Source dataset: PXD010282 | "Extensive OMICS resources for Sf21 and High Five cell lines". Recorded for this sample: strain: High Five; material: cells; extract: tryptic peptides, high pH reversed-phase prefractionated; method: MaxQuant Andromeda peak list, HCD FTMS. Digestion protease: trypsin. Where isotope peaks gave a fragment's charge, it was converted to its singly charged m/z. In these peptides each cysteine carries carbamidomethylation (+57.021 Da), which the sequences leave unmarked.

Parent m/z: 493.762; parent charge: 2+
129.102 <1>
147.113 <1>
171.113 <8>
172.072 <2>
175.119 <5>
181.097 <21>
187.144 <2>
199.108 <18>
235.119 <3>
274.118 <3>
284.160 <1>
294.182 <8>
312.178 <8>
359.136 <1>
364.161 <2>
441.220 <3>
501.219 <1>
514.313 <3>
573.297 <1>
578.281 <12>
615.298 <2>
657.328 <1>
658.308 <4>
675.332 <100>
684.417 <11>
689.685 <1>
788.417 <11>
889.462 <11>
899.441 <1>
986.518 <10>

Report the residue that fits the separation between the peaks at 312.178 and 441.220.
Between the peaks lies a gap of 129.042, matching glutamate (E), for which the residue mass is 129.043.

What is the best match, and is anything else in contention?
  PTIPHEHR	very high

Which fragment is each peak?
ion	m/z
a2	171.113
y1	175.119
b2-H2O	181.097
b2	199.108
int. PH	235.119
b3-H2O	294.182
y2	312.178
int. PHE	364.161
y3	441.220
int. PHEH	501.219
y4	578.281
y5-NH3	658.308
y5	675.332
y6	788.417
y7	889.462
prec	986.518